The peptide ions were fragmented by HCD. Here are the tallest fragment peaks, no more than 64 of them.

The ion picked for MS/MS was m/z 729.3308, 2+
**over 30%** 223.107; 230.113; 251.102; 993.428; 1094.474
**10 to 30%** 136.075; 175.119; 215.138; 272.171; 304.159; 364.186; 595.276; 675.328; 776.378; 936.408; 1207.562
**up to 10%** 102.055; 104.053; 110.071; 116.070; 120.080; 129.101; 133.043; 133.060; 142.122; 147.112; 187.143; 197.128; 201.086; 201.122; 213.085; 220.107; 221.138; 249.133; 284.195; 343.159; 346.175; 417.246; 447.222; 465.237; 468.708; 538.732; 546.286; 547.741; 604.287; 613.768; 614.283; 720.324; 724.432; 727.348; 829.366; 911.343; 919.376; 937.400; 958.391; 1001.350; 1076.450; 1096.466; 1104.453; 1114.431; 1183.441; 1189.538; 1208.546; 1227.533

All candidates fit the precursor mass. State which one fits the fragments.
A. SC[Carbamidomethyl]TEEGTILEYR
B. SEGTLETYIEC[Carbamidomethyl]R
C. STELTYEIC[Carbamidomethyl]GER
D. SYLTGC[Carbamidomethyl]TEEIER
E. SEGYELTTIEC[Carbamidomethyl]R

Option D. b and y ions with a match: 1 for A, 1 for B, 2 for C, 16 for D and 1 for E.

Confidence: 99%
Peak identities: 175.119 [y1], 304.159 [y2], 417.246 [y3], 546.286 [y4], 675.328 [y5], 776.378 [y6], 936.408 [y7], 468.708 [y7^2], 993.428 [y8], 1094.474 [y9], 547.741 [y9^2], 1207.562 [y10], 604.287 [y10^2], 251.102 [b2], 364.186 [b3], 465.237 [b4], 919.376 [y7-NH3], 538.732 [y9-H2O^2], 1189.538 [y10-H2O], 595.276 [y10-H2O^2], 346.175 [b3-H2O], 447.222 [b4-H2O], 223.107 [a2], 720.324 [precursor-H2O^2], 187.143 [int(LT-CO)], 197.128 [int(LT-H2O)], 215.138 [int(LT)], 102.055 [imm E], 133.043 [imm C(cam)], 136.075 [imm Y]